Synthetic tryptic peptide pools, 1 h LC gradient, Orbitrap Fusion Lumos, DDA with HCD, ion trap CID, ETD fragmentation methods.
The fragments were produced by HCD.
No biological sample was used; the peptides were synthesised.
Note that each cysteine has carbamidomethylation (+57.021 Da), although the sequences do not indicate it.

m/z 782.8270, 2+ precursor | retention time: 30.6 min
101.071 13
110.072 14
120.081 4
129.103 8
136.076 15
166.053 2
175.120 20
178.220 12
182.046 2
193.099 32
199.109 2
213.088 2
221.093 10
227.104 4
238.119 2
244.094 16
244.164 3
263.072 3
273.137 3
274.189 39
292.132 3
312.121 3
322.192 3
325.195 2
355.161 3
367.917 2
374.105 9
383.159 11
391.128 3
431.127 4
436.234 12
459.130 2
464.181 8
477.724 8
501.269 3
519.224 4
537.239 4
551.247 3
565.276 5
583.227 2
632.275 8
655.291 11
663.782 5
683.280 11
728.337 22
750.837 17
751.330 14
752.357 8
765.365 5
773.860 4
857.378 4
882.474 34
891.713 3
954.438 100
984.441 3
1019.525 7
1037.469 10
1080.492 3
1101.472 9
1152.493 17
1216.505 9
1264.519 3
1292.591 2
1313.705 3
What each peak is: y1 +R (175.120), y2 +F (322.192), y3 +N (436.234), y4 +E (565.276), y5 +Y (728.337), y6 +E (857.378), y7 +P (954.438), y7^2 (477.724), y8 +M(+15.99) (1101.472), y8^2 (551.247), y9 +D (1216.505), b2 +GY (221.093), b4 +QD (464.181), y8-CH4SO (1037.469), y9-CH4SO (1152.493), y10-H2O^2 (663.782), a2 (193.099), precursor-CH4SO^2 (750.837), internal PE-CO (199.109), internal PE (227.104), internal QD (244.094), internal DM(+15.99) (263.072), internal YQ (292.132), internal QDM(+15.99) (391.128), Q immonium (101.071), F immonium (120.081), Y immonium (136.076), precursor-CH4SO^2 isotope (751.330)
Matches:
* GYQDM(+15.99)PEYENFR | 99%
PTMs: oxidation on M5 | Matched intensity: 60% | Bonds covered: 10 of 11 | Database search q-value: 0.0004 | Peptide ends: one end was not made by the enzyme | Order not fixed by the main ion series: G1-Y2